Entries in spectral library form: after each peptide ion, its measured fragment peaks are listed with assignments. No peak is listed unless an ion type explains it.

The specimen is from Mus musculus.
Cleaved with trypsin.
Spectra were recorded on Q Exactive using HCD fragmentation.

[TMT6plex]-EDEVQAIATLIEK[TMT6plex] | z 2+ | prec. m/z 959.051
157.1337 2 internal AI-CO
185.1281 2 internal AI
215.1391 2 internal TL
227.0661 2 internal DE-H2O
230.1704 97 cleaved tag
245.0772 2 internal DE
331.2178 18 a1
359.2126 31 b1
359.2486 2 y1-NH3
376.2758 85 y1
399.2588 2 internal IATL
474.2400 100 b2
487.3086 8 y2-H2O
505.3187 44 y2
575.2872 21 a3
603.2828 85 b3
618.4026 34 y3
674.3562 15 a4
702.3502 37 b4
731.4861 16 y4
802.4150 9 a5
830.4095 55 b5
832.5338 22 y5
873.4495 7 a6
885.5589 2 y6-H2O
901.4467 62 b6
903.5714 30 y6
950.0466 5 prec-H2O^2+
950.5434 12 prec-NH3^2+
986.5385 5 a7
1014.5306 29 b7
1016.6558 11 y7
1085.5673 12 b8
1087.6942 10 y8
1168.6075 8 b9-H2O
1186.6222 7 b9
1198.7246 4 y9-NH3
1215.7491 8 y9
1281.6877 5 b10-H2O
1299.6919 2 b10
1314.8160 2 y10
1443.8544 2 y11
1541.8383 2 b12
Confidence in the match: 99%